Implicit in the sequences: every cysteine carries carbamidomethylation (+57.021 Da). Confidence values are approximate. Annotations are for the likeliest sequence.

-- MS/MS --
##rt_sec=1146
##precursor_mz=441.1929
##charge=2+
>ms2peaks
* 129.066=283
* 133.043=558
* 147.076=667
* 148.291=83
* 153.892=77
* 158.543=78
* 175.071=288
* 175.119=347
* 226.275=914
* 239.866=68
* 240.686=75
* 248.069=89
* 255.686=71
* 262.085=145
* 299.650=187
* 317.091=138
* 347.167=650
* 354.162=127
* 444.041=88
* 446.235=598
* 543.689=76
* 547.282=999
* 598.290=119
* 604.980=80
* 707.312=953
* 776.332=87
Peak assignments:
133.043	imm. C(cam)
147.076	a_2+
175.071	b_2+
175.119	y_1+
248.069	internal-SC
262.085	internal-CT
317.091	b_3-H2O+
347.167	y_3+
354.162	y_6++
446.235	y_4+
547.282	y_5+
707.312	y_6+
776.332	y_7-H2O+
Best match: SSCTVGDR (confidence 99%)
Backbone bonds with an ion: 5 of 7 | Organism: Chlamydomonas reinhardtii

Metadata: Species listed for the study: Synechocystis sp. PCC 6803 and Chlamydomonas reinhardtii. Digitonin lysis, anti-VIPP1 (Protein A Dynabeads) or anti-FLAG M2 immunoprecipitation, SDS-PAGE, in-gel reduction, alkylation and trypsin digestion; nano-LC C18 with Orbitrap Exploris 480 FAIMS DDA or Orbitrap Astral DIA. The sample: extract: co-immunoprecipitation eluate, in-gel trypsin digest. Proteolysis was carried out with trypsin. Fragmentation was done with HCD.